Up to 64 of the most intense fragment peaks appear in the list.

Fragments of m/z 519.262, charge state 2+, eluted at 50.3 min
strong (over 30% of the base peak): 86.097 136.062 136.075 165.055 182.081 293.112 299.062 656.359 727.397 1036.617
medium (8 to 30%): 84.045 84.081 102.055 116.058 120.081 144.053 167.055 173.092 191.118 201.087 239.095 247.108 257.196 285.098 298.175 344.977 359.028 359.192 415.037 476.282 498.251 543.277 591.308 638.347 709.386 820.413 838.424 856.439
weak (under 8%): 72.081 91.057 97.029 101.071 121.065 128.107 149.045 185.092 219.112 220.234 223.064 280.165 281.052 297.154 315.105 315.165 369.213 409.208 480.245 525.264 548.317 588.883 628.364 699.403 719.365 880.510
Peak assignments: 182.08 y1 +Y, 359.19 b3 +KTE, 543.28 b5 +PS, 656.36 b6 +I, 727.40 b7 +A, 856.44 b8 +E, 293.11 y2-H2O, 525.26 b5-H2O, 638.35 b6-H2O, 709.39 b7-H2O, 838.42 b8-H2O, 628.36 a6, 699.40 a7, 280.17 int PSI-H2O, 298.18 int PSI, 369.21 int PSIA, 84.05 E-H2O immonium, 84.08 K-NH3 immonium, 86.10 L/I immonium, 102.06 E immonium, 136.08 Y immonium
Best hit: KTEPSIAEY (high, 98%)
PTMs: none | Chemical formula: C46H72N10O17 | Monoisotopic mass: 1036.5077 Da | Explained intensity: 47% | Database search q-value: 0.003 | From protein: DnaJ homolog subfamily C member 3 (DNAJC3, Q13217) | Protein's organism: Homo sapiens | Observed mass: 1036.509 Da | Order not shown by the fragments: K1-E3, P4-S5
Likely interfering peptide: AFTQDTRSL [z=2] - 219.11 b2, 476.28 y4, 591.31 y5, 719.37 y6, 820.41 y7

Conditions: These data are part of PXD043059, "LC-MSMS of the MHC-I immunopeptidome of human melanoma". The biological material was derived from Homo sapiens. No protease digestion was performed before the peptides were measured. Spectrometer: orbitrap.